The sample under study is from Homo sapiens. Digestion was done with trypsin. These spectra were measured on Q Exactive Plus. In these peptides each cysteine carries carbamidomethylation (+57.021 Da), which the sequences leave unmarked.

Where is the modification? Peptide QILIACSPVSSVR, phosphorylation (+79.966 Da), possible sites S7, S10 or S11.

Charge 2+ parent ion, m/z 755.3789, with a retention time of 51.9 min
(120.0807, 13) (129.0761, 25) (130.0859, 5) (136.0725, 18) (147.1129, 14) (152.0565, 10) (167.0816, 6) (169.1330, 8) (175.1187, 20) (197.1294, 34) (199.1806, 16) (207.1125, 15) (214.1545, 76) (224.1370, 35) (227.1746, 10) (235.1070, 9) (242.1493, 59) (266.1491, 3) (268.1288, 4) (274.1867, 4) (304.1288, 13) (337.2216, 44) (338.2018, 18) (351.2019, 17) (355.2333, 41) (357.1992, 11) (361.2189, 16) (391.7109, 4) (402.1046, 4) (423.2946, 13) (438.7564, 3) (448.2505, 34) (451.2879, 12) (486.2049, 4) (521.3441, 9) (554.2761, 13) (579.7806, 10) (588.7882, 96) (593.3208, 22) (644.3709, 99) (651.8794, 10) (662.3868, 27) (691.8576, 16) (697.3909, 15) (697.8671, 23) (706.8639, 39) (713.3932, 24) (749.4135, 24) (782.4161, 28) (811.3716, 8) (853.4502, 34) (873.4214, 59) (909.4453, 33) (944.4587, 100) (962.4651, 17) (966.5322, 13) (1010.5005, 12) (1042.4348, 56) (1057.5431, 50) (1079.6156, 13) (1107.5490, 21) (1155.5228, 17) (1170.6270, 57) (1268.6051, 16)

Modification site S7, peptide QILIACS(+79.97)PVSSVR. Take y4+ at 448.2505 and y6+ at 644.3709: this evidence fits S7 and not S10. The ion evidence from y3+ at 361.2189, y4+ at 448.2505 and y6+ at 644.3709 matches a modified S7 and not a modification on S11.

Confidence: 0.99
Peak annotations: 169.1330 = internal PV-CO | 175.1187 = y1+ | 197.1294 = internal PV | 199.1806 = internal IL-CO | 214.1545 = a2+ | 224.1370 = b2-H2O+ | 227.1746 = internal IL | 242.1493 = b2+ | 274.1867 = y2+ | 337.2216 = b3-H2O+ | 355.2333 = b3+ | 357.1992 = y7-H3PO4++ | 361.2189 = y3+ | 448.2505 = y4+ | 451.2879 = b4-NH3+ | 486.2049 = y8++ | 521.3441 = b5-H2O+ | 644.3709 = y6+ | 713.3932 = y7-H3PO4+ | 811.3716 = y7+ | 873.4214 = y8-H3PO4+ | 944.4587 = y9-H3PO4+ | 1042.4348 = y9+ | 1057.5431 = y10-H3PO4+ | 1155.5228 = y10+ | 1170.6270 = y11-H3PO4+ | 1268.6051 = y11+